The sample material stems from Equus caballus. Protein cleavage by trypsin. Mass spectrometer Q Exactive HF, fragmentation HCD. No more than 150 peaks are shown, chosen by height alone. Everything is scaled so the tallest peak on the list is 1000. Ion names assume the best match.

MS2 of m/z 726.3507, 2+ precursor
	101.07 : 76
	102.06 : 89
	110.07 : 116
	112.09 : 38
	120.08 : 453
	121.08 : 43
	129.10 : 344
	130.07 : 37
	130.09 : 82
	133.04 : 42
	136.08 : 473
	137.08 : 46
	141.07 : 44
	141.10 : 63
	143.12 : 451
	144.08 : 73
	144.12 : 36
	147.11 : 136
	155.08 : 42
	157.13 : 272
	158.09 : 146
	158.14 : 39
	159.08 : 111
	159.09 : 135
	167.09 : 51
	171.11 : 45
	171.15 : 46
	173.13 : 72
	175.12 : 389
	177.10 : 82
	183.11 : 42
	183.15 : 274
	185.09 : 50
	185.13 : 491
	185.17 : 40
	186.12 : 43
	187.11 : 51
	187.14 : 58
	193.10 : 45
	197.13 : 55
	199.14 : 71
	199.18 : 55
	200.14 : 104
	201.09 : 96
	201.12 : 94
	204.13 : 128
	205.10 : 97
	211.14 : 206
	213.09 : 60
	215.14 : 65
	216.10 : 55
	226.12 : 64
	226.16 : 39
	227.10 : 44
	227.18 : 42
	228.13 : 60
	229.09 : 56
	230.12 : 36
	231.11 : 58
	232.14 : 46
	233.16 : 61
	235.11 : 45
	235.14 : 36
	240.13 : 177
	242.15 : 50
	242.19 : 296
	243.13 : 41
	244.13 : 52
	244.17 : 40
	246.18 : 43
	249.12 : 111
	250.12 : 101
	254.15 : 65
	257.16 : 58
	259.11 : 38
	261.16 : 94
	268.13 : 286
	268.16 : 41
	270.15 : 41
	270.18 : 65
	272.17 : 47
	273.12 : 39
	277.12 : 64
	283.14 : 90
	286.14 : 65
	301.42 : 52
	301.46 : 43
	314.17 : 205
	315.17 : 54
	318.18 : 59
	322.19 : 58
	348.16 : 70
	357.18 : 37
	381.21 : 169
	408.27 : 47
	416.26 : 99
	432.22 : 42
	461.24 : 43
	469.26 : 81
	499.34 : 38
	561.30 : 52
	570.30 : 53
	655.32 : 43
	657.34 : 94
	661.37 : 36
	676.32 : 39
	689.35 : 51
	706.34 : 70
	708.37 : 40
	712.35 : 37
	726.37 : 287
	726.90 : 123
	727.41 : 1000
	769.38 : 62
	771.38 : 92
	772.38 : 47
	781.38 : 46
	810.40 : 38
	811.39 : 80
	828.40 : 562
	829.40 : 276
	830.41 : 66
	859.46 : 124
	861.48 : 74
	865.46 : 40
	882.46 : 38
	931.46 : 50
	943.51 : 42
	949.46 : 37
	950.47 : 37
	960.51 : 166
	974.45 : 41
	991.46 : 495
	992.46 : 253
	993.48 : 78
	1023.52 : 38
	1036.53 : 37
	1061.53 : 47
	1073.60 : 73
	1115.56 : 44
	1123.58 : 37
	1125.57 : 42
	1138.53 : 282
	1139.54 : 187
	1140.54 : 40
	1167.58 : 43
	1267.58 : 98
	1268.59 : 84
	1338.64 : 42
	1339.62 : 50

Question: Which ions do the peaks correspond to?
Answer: 175.12: y(1) | 322.19: y(2) | 469.26: y(3) | 570.30: y(4) | 657.34: y(5) | 771.38: y(6) | 828.40: y(7) | 991.46: y(8) | 1138.53: y(9) | 1267.58: y(10) | 185.13: b(2) | 314.17: b(3) | 461.24: b(4) | 158.09: y(1)-NH3 | 157.13: a(2) | 259.11: internal GNS | 348.16: internal AEF | 102.06: immonium E | 112.09: immonium R-NH3 | 120.08: immonium F | 136.08: immonium Y | 121.08: immonium F isotope | 137.08: immonium Y isotope | 158.14: a(2) isotope | 772.38: y(6) isotope | 829.40: y(7) isotope | 830.41: y(7) 2nd isotope | 992.46: y(8) isotope | 1139.54: y(9) isotope | 1140.54: y(9) 2nd isotope | 1268.59: y(10) isotope

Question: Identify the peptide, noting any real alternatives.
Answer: {"LAEFYGNSTFFR": "99%"}

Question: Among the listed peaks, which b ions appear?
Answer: b2, b3 and b4.

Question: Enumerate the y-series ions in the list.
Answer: y1, y2, y3, y4, y5, y6, y7, y8, y9 and y10.

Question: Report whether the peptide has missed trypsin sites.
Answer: It has none.